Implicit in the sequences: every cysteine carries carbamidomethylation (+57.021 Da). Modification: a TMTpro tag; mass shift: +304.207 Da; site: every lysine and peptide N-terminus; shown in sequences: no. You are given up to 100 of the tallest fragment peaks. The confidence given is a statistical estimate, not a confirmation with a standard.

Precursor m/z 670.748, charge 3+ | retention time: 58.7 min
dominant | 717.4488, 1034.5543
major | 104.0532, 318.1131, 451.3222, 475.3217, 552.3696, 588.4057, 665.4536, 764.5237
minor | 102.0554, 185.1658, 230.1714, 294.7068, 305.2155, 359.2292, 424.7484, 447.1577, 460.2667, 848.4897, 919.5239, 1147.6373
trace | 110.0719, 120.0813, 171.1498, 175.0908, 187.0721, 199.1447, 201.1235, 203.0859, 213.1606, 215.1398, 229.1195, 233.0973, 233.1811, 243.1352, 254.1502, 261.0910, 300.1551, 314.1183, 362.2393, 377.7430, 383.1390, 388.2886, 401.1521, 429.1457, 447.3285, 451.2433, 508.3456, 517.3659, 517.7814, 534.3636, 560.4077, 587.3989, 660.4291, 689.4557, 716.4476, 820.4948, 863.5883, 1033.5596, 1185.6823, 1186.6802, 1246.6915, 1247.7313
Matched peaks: 451.3222 is y1, 552.3696 is y2, 665.4536 is y3, 764.5237 is y4, 863.5883 is y5, 362.2393 is b1, 475.3217 is b2, 588.4057 is b3, 717.4488 is b4, 848.4897 is b5, 919.5239 is b6, 1034.5543 is b7, 1147.6373 is b8, 534.3636 is y2-H2O, 447.3285 is a2, 560.4077 is a3, 689.4557 is a4, 820.4948 is a5, 171.1498 is VV-CO internal, 175.0908 is MA-CO internal, 185.1658 is LV-CO internal, 187.0721 is AD internal, 199.1447 is VV internal, 201.1235 is DL-CO internal, 203.0859 is MA internal, 213.1606 is LV internal, 215.1398 is IT internal, 229.1195 is DL internal, 233.0973 is EM-CO internal, 243.1352 is IE internal, 261.0910 is EM internal, 300.1551 is ADL internal, 318.1131 is MAD internal, 447.1577 is EMAD internal, 102.0554 is immonium E, 104.0532 is immonium M, 305.2155 is tag ion
Putative peptide: GIIEMADLVVITK, probability 0.99
PTMs: only the fixed ones
Molecular formula: C79[13C]14H162N16[15N]4O25S
Intensity explained: 86%
Cleavages seen: 12 of 12
Protein match: Methylmalonic aciduria type A homolog, mitochondrial (Mmaa, Q8C7H1)
Residues: 275-287
Observed mass: 2009.222 Da

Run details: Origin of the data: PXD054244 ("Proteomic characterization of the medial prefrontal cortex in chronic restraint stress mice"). Sample organism: Mus musculus. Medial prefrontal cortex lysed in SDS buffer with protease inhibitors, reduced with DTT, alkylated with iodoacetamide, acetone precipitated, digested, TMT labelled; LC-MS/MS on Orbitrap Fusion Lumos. Enzymatic digestion was performed using trypsin. What were the spectra measured on? Orbitrap Fusion Lumos.